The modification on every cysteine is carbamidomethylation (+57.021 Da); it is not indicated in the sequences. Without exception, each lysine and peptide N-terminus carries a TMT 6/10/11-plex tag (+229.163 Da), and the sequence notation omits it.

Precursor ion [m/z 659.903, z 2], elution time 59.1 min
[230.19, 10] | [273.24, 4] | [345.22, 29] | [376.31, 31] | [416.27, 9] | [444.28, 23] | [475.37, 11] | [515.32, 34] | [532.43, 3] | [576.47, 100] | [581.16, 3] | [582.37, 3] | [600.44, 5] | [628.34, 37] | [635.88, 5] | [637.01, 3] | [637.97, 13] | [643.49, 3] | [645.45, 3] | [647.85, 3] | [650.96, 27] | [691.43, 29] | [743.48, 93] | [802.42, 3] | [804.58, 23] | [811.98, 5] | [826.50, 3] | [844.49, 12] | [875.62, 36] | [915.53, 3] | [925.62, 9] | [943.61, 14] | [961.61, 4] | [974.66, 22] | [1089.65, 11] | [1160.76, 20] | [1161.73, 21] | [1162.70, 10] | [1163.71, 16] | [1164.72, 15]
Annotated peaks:
| m/z | ion |
|---|---|
| 345.22 | b1 |
| 376.31 | y1 |
| 416.27 | a2 |
| 444.28 | b2 |
| 475.37 | y2 |
| 515.32 | b3 |
| 576.47 | y3 |
| 600.44 | a4 |
| 628.34 | b4 |
| 650.96 | prec-H2O++ |
| 691.43 | y4 |
| 743.48 | b5 |
| 804.58 | y5 |
| 826.50 | b6-H2O |
| 844.49 | b6 |
| 875.62 | y6 |
| 915.53 | a7 |
| 925.62 | b7-H2O |
| 943.61 | b7 |
| 974.66 | y7 |
Best hit: DVAIDTVK
How sure: very strong, 99%
Calculated mass: 1317.7910 Da
Cleavages seen: 7 of 7
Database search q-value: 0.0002
Species: Homo sapiens
Neutral mass: 1317.791 Da
Order not fixed by the main ion series: none

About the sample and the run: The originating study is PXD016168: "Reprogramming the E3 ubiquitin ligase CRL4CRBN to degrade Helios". Sample: Homo sapiens. Digestion: trypsin. Acquisition details: instrument Orbitrap Fusion Lumos, fragmentation CID. MS2 resolution: low (0.5 m/z tolerance).